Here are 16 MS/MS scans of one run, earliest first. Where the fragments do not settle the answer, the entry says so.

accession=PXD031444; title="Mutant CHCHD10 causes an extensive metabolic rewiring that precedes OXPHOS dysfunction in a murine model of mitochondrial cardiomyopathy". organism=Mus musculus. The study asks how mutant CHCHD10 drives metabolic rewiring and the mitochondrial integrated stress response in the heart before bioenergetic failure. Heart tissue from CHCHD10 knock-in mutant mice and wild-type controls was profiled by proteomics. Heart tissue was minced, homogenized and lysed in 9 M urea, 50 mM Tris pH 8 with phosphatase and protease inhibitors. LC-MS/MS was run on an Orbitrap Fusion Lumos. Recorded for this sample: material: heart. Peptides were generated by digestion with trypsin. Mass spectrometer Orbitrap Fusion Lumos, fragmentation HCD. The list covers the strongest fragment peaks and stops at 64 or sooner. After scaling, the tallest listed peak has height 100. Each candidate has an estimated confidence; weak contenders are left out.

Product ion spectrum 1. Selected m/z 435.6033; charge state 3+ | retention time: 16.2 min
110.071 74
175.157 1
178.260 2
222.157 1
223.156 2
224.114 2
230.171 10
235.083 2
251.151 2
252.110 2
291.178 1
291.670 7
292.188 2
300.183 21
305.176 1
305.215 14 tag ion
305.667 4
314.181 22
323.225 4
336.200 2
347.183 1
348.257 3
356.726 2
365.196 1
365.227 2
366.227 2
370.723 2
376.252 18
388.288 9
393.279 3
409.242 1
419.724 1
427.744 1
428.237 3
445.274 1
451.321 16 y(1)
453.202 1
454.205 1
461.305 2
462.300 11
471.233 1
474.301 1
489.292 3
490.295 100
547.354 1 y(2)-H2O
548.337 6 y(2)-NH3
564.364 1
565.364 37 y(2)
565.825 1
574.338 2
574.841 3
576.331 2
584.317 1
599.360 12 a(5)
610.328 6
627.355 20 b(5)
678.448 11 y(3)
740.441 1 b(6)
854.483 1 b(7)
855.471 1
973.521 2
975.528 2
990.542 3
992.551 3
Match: LVLWDINK(tmtpro) 40%

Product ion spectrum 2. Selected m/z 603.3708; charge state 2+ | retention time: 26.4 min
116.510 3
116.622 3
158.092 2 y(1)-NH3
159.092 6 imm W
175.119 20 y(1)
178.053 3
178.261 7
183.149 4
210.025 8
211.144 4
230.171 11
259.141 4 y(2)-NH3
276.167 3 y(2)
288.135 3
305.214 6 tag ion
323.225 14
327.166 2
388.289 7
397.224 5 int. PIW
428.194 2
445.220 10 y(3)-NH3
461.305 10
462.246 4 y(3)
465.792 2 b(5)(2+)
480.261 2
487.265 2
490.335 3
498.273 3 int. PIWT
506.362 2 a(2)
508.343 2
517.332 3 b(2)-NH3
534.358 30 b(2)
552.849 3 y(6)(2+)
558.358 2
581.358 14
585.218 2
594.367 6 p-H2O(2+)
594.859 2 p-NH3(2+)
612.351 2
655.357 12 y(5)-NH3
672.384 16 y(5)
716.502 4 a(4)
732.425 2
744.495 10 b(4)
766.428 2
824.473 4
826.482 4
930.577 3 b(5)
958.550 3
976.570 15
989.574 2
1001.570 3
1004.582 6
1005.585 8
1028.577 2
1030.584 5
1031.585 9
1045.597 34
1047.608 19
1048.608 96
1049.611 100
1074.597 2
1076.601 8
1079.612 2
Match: TK(tmtpro)PIWTR 98%
Backbone bonds with an ion: 5 of 6

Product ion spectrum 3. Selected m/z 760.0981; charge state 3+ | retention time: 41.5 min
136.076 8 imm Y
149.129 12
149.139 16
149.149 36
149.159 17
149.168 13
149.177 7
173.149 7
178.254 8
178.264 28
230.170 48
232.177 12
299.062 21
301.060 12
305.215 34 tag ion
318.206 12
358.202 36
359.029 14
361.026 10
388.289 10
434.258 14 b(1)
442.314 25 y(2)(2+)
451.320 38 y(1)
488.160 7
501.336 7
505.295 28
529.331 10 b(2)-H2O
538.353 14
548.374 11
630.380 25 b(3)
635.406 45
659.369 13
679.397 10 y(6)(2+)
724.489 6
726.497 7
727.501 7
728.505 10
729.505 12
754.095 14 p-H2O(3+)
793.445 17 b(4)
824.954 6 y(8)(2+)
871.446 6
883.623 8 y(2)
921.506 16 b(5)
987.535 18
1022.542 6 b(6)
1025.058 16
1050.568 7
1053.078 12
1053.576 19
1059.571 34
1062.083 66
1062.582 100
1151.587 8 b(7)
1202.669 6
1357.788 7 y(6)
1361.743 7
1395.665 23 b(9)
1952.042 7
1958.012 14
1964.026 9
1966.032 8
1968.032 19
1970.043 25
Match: (tmtpro)-ELT(-h2o)YQTEEDK(tmtpro)K(tmtpro) 70%; or (tmtpro)-E(-h2o)LTYQTEEDK(tmtpro)K(tmtpro) 5%

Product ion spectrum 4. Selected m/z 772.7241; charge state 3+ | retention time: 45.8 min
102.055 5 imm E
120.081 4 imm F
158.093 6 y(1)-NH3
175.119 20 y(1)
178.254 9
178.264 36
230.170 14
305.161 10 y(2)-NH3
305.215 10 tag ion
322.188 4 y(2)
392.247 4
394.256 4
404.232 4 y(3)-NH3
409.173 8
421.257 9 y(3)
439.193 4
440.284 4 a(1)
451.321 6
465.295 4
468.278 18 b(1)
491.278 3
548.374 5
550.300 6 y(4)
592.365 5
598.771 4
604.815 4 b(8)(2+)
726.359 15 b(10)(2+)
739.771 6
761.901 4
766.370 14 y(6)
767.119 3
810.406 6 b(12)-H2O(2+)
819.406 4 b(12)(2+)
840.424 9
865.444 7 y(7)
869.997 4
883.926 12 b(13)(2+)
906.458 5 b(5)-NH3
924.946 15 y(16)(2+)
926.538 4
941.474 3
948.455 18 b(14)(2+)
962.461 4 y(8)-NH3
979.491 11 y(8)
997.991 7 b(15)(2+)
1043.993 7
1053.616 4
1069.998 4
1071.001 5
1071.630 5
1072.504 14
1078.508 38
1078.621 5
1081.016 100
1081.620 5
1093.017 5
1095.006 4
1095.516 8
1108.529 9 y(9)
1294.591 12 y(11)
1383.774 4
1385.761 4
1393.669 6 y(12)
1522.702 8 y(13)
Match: (tmtpro)-YP(ox)GREVGEENVSEEVFR 70%

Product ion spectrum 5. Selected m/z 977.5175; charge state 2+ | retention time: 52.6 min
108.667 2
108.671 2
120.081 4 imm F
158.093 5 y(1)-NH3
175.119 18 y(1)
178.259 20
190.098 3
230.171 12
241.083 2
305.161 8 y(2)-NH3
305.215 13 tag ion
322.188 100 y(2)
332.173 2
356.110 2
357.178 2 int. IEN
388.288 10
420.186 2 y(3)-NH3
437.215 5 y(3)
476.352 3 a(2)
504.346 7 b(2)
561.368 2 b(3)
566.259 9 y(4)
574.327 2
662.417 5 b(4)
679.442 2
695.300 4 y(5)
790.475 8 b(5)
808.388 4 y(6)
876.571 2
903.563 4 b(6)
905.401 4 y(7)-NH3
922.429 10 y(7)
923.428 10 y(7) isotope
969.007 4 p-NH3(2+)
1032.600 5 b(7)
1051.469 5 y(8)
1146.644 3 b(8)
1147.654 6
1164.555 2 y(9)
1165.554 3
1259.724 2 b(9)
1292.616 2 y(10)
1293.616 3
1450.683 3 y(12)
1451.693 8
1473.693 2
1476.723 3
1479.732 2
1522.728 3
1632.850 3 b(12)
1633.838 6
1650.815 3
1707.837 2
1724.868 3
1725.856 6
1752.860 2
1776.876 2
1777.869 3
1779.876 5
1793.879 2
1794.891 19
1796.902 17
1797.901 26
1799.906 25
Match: K(tmtpro)AGTQIENIEEDFR 60%; or (tmtpro)-KAGTQIENIEEDFR 40%

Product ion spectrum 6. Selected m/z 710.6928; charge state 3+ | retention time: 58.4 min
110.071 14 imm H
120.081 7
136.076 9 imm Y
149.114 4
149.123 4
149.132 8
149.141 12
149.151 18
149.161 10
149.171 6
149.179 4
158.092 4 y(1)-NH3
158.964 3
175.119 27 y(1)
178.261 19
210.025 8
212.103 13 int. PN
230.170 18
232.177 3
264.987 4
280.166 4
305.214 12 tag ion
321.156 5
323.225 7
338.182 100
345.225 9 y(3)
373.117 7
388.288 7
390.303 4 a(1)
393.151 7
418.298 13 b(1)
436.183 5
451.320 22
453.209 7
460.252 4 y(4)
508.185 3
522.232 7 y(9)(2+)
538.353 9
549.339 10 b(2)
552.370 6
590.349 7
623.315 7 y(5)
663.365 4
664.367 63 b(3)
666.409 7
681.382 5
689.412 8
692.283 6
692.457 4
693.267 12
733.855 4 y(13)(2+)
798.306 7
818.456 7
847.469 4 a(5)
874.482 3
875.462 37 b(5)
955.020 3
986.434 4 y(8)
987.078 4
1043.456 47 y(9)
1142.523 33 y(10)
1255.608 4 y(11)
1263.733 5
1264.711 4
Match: (tmtpro)-IMDPNIVGN(-nh3)EHYDVAR 70%

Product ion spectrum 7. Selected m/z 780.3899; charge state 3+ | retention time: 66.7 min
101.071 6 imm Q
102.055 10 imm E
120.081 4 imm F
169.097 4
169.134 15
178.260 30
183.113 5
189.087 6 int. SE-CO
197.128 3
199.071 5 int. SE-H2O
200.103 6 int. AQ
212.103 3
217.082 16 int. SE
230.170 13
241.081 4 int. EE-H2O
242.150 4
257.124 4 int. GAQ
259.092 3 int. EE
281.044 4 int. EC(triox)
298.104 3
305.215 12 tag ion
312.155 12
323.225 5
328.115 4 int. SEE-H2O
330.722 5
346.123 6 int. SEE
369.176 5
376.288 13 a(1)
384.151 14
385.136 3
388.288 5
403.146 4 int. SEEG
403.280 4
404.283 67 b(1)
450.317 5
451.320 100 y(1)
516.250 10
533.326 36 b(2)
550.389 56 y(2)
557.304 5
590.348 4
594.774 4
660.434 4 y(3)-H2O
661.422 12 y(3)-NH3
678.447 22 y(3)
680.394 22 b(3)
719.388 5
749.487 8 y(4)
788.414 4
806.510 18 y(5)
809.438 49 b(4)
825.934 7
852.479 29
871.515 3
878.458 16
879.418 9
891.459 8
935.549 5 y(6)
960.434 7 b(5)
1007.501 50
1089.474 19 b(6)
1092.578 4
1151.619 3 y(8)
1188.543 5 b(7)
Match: (tmtpro)-VEFEC(triox)EVSEEGAQVK(tmtpro) 90%
Backbone bonds with an ion: 13 of 14

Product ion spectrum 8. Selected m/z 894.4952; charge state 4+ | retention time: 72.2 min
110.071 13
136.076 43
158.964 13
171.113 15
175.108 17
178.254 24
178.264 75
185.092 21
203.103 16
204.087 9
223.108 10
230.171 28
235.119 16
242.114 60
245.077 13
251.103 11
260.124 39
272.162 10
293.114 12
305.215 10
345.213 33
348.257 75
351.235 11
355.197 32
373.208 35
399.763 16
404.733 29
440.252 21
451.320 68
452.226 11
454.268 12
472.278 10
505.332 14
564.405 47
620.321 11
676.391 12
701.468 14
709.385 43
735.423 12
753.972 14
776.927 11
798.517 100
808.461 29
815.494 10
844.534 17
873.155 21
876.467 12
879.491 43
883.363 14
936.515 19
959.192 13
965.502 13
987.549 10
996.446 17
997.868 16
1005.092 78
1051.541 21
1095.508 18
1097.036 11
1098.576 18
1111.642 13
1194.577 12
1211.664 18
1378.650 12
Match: no peptide assigned

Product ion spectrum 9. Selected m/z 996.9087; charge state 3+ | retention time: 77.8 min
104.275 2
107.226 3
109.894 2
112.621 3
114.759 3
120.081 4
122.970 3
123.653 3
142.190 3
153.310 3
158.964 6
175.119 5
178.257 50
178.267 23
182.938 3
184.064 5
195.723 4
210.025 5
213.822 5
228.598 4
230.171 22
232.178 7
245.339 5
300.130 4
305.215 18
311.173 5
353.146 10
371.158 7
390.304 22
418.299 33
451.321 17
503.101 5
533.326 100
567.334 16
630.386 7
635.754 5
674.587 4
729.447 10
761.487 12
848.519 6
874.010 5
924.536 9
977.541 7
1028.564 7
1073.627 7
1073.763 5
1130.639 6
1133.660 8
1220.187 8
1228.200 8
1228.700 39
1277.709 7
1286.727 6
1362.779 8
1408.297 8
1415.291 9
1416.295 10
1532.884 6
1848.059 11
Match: no peptide assigned

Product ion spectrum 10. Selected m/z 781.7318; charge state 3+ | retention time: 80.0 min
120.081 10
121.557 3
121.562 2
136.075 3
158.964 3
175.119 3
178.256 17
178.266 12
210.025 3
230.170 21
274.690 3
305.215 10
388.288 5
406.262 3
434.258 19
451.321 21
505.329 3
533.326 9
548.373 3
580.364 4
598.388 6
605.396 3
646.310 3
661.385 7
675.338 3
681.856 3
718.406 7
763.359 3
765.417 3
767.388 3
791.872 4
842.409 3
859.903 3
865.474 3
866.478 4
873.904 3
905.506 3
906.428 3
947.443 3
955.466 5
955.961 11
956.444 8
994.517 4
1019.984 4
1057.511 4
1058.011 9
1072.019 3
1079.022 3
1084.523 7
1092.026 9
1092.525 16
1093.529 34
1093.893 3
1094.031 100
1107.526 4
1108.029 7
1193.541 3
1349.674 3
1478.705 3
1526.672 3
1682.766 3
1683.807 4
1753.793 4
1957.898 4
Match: no reliable match

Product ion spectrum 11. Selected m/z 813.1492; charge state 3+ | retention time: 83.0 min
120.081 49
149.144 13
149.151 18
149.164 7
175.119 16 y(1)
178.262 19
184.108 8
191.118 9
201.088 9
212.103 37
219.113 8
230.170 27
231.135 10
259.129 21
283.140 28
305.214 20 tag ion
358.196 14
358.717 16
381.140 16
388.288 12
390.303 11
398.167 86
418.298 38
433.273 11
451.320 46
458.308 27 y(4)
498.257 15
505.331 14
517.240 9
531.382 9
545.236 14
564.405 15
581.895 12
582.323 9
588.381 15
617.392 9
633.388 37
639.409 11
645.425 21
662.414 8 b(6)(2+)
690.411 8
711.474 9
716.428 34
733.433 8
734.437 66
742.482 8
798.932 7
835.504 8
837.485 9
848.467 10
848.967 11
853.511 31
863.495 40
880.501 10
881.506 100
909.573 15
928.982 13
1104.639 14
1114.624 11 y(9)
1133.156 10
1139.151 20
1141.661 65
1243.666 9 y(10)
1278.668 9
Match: (tmtpro)-KVTK(tmtpro)EEWDIIEGLIR 30%; or K(tmtpro)VTK(tmtpro)EEWDIIEGLIR 5%

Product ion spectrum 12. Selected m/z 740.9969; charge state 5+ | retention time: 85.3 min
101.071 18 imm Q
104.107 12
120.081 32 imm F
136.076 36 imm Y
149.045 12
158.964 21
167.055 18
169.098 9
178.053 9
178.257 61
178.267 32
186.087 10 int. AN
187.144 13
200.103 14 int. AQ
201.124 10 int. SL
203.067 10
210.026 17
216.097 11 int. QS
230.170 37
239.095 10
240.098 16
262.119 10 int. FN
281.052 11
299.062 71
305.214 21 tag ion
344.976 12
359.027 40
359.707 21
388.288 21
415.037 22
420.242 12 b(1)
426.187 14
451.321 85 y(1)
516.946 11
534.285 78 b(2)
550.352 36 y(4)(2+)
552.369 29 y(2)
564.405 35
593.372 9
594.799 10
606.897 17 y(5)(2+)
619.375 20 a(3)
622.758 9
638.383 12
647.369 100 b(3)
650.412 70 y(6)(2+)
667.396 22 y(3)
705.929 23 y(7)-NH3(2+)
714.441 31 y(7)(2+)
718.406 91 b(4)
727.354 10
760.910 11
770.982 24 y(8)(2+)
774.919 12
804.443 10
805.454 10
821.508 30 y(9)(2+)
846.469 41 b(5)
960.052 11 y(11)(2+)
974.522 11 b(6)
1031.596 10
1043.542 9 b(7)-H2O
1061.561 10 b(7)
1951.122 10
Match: (tmtpro)-DNLAQQSFNMEQANYTIQSLK(tmtpro)DTK(tmtpro) as its M+1 isotope 95%
Backbone bonds with an ion: 17 of 23

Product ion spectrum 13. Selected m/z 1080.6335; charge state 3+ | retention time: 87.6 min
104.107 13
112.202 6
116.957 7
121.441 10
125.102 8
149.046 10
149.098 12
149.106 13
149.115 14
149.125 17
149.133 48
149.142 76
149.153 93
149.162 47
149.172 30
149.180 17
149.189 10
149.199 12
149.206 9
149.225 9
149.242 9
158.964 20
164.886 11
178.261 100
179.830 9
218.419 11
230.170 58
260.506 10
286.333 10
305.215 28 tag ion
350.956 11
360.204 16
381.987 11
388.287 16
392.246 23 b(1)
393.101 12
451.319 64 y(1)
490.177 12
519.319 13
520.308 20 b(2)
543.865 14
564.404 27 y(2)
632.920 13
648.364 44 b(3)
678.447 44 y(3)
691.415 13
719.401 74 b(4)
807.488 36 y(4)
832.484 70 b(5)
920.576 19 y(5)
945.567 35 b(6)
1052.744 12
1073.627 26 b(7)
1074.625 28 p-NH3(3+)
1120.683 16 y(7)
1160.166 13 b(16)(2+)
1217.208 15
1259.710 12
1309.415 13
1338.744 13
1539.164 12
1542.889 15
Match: (tmtpro)-SQQALLQGQLAEK(tmtpro)DSLIENLK(tmtpro) as its M+1 isotope 65%; or (tmtpro)-SQQALLQGQ(deam)LAEK(tmtpro)DSLIENLK(tmtpro) 20%

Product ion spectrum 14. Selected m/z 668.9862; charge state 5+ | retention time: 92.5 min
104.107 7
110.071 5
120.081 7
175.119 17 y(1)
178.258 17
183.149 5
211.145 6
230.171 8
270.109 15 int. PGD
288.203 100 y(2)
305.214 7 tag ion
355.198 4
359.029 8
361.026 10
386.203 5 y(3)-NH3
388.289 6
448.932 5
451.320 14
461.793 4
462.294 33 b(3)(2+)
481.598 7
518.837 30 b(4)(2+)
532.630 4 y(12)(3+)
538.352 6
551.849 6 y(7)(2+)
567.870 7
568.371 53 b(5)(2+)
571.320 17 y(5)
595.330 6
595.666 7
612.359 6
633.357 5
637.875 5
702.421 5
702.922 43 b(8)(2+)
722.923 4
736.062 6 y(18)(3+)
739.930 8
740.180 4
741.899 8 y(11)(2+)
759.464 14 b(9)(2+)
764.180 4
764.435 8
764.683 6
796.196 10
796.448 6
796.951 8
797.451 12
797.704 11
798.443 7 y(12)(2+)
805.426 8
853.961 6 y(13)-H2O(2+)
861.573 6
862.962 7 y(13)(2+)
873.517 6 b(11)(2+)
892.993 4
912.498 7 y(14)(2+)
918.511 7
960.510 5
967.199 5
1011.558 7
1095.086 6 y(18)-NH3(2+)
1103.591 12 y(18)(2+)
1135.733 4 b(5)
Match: (tmtpro)-AK(tmtpro)DIVPGDIVEIAVGDK(tmtpro)VPADIR with a calcium ion in place of two protons (+37.947 Da) (unlocalised) 90%

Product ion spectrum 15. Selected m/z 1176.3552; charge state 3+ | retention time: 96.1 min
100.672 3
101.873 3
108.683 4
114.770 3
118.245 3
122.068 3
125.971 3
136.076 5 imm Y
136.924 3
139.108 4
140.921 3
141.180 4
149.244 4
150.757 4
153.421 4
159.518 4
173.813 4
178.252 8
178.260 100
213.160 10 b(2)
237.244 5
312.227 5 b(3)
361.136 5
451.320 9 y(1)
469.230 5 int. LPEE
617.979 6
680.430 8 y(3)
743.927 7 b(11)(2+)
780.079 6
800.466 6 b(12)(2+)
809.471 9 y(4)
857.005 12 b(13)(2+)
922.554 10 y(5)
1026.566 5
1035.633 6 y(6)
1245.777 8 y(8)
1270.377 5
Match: VLVAQHDAYK(tmtpro)GLLPEELTPLILETQK(tmtpro) 90%
Backbone bonds with an ion: 11 of 25

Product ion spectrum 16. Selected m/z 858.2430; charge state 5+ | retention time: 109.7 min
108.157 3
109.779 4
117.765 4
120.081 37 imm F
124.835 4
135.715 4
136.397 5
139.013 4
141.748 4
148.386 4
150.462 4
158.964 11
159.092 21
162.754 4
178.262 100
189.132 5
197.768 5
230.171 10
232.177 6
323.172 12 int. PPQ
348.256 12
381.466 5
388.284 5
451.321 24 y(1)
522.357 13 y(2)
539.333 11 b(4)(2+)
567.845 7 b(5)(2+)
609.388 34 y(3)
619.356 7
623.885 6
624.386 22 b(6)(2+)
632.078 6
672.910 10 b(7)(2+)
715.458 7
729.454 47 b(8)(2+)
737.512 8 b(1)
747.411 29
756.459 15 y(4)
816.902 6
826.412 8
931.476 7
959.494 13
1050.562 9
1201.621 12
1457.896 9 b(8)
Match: (tmtpro)-K(tmtpro)PQN(deam)GIPLPPQIFNEEQYC(cam)GDFDSFFSAK(tmtpro) 85%
Backbone bonds with an ion: 10 of 28